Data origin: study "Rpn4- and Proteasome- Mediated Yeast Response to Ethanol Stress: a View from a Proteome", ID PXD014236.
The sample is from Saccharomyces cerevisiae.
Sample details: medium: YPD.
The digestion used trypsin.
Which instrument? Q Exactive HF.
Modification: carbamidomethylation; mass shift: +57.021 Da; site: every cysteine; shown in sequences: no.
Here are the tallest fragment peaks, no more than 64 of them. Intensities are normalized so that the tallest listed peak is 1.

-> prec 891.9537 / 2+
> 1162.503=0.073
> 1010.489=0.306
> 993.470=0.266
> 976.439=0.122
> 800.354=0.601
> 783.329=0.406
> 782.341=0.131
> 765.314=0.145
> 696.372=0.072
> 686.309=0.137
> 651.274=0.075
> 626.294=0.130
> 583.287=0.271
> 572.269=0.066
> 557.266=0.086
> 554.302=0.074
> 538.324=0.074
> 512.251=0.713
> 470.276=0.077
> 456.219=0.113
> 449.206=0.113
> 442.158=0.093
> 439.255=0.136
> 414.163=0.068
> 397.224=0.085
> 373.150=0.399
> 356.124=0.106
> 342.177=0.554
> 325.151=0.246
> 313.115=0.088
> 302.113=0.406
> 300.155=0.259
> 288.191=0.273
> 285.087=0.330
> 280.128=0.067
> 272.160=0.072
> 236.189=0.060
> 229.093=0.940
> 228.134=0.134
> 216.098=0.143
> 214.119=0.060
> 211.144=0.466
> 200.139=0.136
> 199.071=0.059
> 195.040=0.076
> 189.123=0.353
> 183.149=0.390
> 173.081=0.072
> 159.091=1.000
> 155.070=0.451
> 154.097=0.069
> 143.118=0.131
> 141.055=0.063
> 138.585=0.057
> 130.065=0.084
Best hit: NNLNTENPLWDAIVGL
Posterior probability: 99%
Explained intensity: 74% | Backbone bonds with an ion: 9 of 15 | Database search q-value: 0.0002 | Observed mass: 1781.893 Da | Cleavage: one end was not made by the enzyme | Residues the ladder does not order: P8-L9, W10-I13, G15-L16
Matched peaks: 159.091: immonium W, 229.093: b2, 512.251: int(PLWD), 800.354: b7, 342.177: b3, 211.144: int(PL), 783.329: b7-NH3, 302.113: int(WD), 373.150: int(WDA), 183.149: int(PL-CO), 189.123: y2, 1010.489: b9, 288.191: y3, 583.287: int(PLWDA), 993.470: b9-NH3, 300.155: int(DAI), 325.151: b3-NH3, 216.098: int(NT), 686.309: b6, 200.139: int(NL-CO), 228.134: int(NL), 782.341: b7-H2O, 456.219: b4, 557.266: b5, 397.224: int(PLW), 696.372: int(PLWDAI)